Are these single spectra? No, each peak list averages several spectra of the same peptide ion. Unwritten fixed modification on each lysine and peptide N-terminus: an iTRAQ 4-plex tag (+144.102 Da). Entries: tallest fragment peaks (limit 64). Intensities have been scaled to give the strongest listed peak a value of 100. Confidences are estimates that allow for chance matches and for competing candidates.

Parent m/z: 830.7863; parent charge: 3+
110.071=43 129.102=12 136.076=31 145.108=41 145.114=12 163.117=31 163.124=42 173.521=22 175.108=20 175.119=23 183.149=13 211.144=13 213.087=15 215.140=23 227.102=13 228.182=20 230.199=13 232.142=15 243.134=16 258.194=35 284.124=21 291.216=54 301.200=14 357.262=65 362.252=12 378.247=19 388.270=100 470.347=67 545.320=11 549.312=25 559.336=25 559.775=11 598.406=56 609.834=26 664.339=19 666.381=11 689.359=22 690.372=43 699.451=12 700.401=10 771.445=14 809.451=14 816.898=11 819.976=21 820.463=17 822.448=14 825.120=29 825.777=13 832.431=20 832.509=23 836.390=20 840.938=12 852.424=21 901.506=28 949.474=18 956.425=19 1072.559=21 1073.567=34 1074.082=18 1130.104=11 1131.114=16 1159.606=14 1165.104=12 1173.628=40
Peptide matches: {"SLSQEYPLRIPIIGDDGNSK": "firm, 99%"}
Modified residues: only the fixed ones; Elemental formula: C104[13C]6H180N28[15N]2O35; Monoisotopic mass: 2489.3369 Da; Intensity explained: 32%; Bonds covered: 13 of 19; Stretches of unproven order: S3-E5, L8-R9, P11-I12, G14-D15, G17-N18
Matched peaks: 136.076 Imm-Y, 145.108 whole tag, 232.142 b1, 291.216 y1, 378.247 y2, 549.312 y4, 609.834 b9^2, 664.339 y5, 666.381 b10^2, 689.359 b5, 771.445 b12^2, 819.976 y14^2, 825.120 parent-17^3, 836.390 y7, 852.424 b6, 901.506 y15^2, 949.474 b7, 1073.567 y18^2, 1074.082 y18^2+i, 1130.104 y19^2, 1159.606 y10

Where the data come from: The biological source of the sample is Plasmodium falciparum. Fragmentation mode: HCD.